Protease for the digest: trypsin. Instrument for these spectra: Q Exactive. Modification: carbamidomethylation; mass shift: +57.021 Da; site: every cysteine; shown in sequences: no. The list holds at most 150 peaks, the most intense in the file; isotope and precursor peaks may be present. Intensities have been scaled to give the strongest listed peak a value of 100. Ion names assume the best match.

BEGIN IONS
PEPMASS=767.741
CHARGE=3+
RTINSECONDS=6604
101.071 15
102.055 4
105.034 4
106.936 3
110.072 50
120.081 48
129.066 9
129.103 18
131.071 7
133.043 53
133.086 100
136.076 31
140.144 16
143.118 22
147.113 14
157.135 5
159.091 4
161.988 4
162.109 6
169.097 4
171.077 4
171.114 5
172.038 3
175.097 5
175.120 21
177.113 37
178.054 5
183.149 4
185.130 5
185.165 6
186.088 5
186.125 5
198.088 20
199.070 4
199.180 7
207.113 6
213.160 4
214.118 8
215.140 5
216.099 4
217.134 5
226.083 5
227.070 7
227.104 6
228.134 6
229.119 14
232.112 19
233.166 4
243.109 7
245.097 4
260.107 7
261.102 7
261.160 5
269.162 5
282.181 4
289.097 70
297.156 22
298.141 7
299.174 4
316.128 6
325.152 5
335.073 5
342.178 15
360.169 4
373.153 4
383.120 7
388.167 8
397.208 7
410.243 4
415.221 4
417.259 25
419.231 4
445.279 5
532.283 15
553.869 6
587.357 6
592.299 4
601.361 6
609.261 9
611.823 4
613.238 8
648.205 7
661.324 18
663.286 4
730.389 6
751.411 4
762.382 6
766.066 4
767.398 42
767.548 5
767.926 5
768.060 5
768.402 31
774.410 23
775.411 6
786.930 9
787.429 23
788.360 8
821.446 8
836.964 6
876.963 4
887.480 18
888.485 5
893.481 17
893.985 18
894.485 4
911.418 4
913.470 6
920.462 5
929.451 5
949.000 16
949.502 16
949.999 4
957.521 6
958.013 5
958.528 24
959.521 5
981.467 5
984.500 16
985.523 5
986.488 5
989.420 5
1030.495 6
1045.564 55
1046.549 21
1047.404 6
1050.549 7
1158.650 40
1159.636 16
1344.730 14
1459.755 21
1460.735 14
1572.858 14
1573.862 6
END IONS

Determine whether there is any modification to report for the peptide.
No, there is none to report.

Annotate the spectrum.
175.120 -> y1 +R, 417.259 -> y3 +KN, 532.283 -> y4 +D, 661.324 -> y5 +E, 774.410 -> y6 +L, 887.480 -> y7 +L, 958.528 -> y8 +A, 1045.564 -> y9 +S, 1158.650 -> y10 +I, 1344.730 -> y12 +SV, 1459.755 -> y13 +D, 730.389 -> y13(2+), 1572.858 -> y14 +I, 786.930 -> y14(2+), 893.481 -> y16(2+) +NV, 957.521 -> y17(2+) +Q, 129.066 -> b2 +GA, 289.097 -> b3 +C, 388.167 -> b4 +V, 949.000 -> y17-NH3(2+), 613.238 -> b6-NH3, 101.071 -> a2, 261.102 -> a3, 360.169 -> a4, 342.178 -> internal-VQN, 415.221 -> internal-VIDS, 102.055 -> imm(E), 133.043 -> imm(C(cam)), 775.411 -> y6 13C, 888.485 -> y7 13C, 893.985 -> y16(2+) 13C, 894.485 -> y16(2+) 13C2, 949.502 -> y17-NH3(2+) 13C, 949.999 -> y17-NH3(2+) 13C2, 1573.862 -> y14 13C

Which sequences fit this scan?
GACVQNVIDSVISALLEDKNR
Conf.: highly likely, 90%

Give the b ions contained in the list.
b2, b3 and b4.

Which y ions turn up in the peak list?
y1, y3, y4, y5, y6, y7, y8, y9, y10, y12, y13, y14, y16 and y17.

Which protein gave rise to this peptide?
Alpha-mannosidase (RchiOBHm_Chr2g0176491, A0A2P6S6R7, Rosa chinensis), residues 71 to 91.